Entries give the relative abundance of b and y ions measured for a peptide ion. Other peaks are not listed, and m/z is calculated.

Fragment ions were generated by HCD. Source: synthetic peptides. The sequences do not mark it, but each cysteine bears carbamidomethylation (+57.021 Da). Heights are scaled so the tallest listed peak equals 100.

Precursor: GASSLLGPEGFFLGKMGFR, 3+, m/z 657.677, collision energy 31
129.0659  5.00% (b2)
175.1190  5.00% (y1)
216.0979  4.00% (b3)
303.1299  2.00% (b4)
379.2088  5.00% (y3)
416.2140  6.00% (b5)
510.2493  7.00% (y4)
529.2980  3.00% (b6)
551.7969  1.00% (y9 2+)
580.3077  9.00% (y10 2+)
586.3195  1.00% (b7)
638.3443  3.00% (y5)
644.8290  3.00% (y11 2+)
693.3553  38.99% (y12 2+)
695.3657  22.00% (y6)
721.8661  100.00% (y13 2+)
778.4081  42.99% (y14 2+)
808.4498  13.00% (y7)
834.9501  7.00% (y15 2+)
878.4662  4.00% (y16 2+)
921.9822  3.00% (y17 2+)
955.5182  18.01% (y8)
1102.5867  6.00% (y9)
1159.6082  12.00% (y10)
1288.6506  4.00% (y11)
1385.7035  2.00% (y12)
1442.7250  2.00% (y13)

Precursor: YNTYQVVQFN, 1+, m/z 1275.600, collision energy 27
133.0608  11.00% (y1)
278.1135  20.00% (b2)
280.1292  18.99% (y2)
379.1612  52.98% (b3)
408.1878  22.00% (y3)
542.2245  13.00% (b4)
670.2831  56.98% (b5)
734.3832  8.00% (y6)
769.3515  100.00% (b6)
868.4199  45.00% (b7)
897.4465  10.00% (y7)
996.4785  18.99% (b8)
1143.5470  23.00% (b9)

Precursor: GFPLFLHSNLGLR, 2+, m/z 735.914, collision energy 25
302.1499  7.50% (b3)
415.2340  5.00% (b4)
528.8011  7.50% (y9 2+)
562.3024  7.50% (b5)
633.8695  100.00% (y11 2+)
659.3835  12.50% (y6)
675.3865  7.50% (b6)
796.4424  22.50% (y7)
812.4454  5.00% (b7)
909.5265  15.00% (y8)
1056.5948  10.00% (y9)
1169.6790  2.50% (y10)
1266.7317  2.50% (y11)

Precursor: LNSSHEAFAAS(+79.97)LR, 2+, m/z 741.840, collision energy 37
175.1190  100.00% (y1)
228.1343  50.98% (b2)
288.2030  37.99% (y2)
315.1663  23.00% (b3)
539.2573  25.00% (b5)
668.2998  28.00% (b6)
739.3369  17.00% (b7)